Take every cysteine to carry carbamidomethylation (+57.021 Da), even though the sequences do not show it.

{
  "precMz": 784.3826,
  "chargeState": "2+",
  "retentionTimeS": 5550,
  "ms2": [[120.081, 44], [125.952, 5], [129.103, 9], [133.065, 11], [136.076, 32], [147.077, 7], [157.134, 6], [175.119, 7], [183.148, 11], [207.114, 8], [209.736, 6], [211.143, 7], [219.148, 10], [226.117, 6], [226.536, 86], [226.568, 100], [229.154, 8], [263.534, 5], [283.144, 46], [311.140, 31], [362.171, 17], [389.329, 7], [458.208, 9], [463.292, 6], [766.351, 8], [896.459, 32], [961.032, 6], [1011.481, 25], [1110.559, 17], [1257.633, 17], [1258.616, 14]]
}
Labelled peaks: 120.081 -> imm F | 136.076 -> imm Y | 175.119 -> y1 | 183.148 -> internal LP-CO | 211.143 -> internal LP | 283.144 -> a2 | 311.140 -> b2 | 362.171 -> internal FVD | 458.208 -> b3 | 766.351 -> y7-NH3 | 896.459 -> y8 | 1011.481 -> y9 | 1110.559 -> y10 | 1257.633 -> y11
Proposed sequence: FYFVDLPGYGYAR
Match confidence: high, 90%
Runners-up: none
Modifications: none; Theoretical neutral mass: 1566.7507 Da; Backbone bonds with an ion: 5 of 12; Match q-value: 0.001; Source protein: Probable GTP-binding protein EngB (engB, A0ABX5QUV4); Location: 71-83; Measured neutral mass: 1566.751 Da; Stretches of unproven order: F1-Y2, L6-A12

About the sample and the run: Sample from Fervidobacterium changbaicum. Conditions of this sample: strain: CBS-1; genome: CP026721. Proteins were digested with trypsin. Instrument | Orbitrap Exploris 480.